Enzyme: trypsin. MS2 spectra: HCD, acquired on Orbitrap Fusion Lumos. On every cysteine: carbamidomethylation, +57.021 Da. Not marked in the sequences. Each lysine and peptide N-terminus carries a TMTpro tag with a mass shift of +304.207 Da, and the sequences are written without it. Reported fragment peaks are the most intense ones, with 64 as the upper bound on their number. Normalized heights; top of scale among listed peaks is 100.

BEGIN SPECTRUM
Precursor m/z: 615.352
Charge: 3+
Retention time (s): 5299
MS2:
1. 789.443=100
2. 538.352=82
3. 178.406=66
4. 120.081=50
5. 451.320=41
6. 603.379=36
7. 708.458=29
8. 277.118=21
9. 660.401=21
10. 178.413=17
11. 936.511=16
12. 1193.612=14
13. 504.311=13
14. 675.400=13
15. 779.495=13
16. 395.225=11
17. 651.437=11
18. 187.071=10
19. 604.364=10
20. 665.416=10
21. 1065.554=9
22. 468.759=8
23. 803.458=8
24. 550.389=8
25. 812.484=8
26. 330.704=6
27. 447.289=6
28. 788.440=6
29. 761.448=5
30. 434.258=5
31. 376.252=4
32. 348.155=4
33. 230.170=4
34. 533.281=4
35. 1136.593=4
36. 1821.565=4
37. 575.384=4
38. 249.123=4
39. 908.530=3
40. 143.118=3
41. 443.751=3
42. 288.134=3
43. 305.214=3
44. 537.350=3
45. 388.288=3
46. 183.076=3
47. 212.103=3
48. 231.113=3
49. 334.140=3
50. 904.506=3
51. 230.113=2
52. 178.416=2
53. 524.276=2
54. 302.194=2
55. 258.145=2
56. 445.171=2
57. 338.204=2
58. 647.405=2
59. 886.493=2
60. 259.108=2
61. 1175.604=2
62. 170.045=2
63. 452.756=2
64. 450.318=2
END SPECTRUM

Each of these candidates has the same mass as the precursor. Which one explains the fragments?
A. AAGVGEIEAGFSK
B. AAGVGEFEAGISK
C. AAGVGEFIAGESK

B, sequence AAGVGEFEAGISK. Tally of matched b and y ions: 8 for A, 16 for B and 10 for C.

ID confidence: 0.99
Peak labels: y(1) 451.320; y(2) 538.352; y(3) 651.437; y(4) 708.458; y(5) 779.495; y(6) 908.530; b(1) 376.252; b(2) 447.289; b(3) 504.311; b(4) 603.379; b(5) 660.401; b(6) 789.443; b(7) 936.511; b(8) 1065.554; b(9) 1136.593; b(10) 1193.612; b(10)-H2O 1175.604; a(4) 575.384; a(6) 761.448; internal-GE 187.071; internal-EF-CO 249.123; internal-GIS 258.145; internal-EF-H2O 259.108; internal-EF 277.118; internal-GEF 334.140; internal-FEA 348.155; immonium F 120.081; whole tag 305.214